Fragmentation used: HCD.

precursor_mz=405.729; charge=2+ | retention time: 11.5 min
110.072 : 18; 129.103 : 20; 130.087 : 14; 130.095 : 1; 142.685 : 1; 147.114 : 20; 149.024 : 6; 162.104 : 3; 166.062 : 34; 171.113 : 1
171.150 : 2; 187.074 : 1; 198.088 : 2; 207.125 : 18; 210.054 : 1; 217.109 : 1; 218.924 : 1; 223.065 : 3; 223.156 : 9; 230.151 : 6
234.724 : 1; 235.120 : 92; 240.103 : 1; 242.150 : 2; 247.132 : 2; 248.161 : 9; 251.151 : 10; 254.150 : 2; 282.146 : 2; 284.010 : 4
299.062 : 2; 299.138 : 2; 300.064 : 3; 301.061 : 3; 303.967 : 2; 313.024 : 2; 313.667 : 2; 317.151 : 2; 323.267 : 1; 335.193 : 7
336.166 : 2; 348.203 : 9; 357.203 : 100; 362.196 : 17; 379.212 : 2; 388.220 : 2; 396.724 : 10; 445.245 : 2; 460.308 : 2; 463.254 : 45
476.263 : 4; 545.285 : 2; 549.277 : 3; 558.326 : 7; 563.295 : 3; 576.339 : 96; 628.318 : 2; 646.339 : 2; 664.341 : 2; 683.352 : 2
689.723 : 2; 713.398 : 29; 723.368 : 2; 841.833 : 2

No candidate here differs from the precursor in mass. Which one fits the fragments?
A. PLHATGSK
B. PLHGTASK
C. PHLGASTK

C fits best. Totals of matched b and y ions: 6 for A, 6 for B and 13 for C.

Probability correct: 99%
Annotated peaks: immonium H 110.072, y1-18 129.103, y1-17 130.087, y1 147.114, LG internal 171.113, a2 207.125, b2-18 217.109, HL-28 internal 223.156, y2-18 230.151, b2 235.120, LGA internal 242.150, y2 248.161, HL internal 251.151, b6^2 282.146, y3 335.193, b3 348.203, y7^2 357.203, HLGA internal 379.212, y4-18 388.220, prec-18^2 396.724, y5-18 445.245, y5 463.254, b5 476.263, b6-18 545.285, y6-18 558.326, b6 563.295, y6 576.339, b7-18 646.339, b7 664.341, y7 713.398